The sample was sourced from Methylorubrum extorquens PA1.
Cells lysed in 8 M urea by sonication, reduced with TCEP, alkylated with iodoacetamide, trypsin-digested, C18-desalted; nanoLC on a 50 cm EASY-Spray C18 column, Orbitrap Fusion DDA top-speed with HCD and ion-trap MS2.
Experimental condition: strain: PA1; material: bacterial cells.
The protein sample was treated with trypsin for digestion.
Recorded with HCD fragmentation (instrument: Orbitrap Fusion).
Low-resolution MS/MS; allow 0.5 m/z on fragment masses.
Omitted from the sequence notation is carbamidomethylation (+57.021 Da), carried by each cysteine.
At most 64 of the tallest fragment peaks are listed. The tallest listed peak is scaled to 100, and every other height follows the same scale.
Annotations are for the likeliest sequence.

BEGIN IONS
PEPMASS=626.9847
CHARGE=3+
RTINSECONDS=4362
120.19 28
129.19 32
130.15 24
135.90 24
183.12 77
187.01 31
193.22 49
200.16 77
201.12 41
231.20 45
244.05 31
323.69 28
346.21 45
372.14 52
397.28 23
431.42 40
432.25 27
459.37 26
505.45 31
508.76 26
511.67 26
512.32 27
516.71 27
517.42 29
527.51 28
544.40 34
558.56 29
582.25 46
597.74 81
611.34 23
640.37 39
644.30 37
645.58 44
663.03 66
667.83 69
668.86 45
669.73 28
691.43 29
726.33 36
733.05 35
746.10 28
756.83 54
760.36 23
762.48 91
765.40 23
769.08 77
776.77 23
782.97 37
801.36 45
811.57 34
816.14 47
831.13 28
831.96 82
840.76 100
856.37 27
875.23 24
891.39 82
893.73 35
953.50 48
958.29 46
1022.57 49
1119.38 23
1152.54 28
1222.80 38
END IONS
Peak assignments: 120.19 is imm(F), 183.12 is b2-NH3, 200.16 is b2, 346.21 is y5++, 431.42 is y3, 511.67 is y8++, 544.40 is y4, 611.34 is y10++, 667.83 is y11++, 691.43 is y5, 762.48 is y6, 782.97 is y13++, 840.76 is y14++, 891.39 is y7, 1022.57 is y8
Match: AQDTEIAQMEAFLQRK (confidence 0.99)
Elemental formula: C80H131N23O27S
Precursor mass error: +0.9 ppm
Matched intensity: 31%
Cleavages seen: 10 of 15
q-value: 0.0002
Species: Methylorubrum extorquens
Measured neutral mass: 1877.932 Da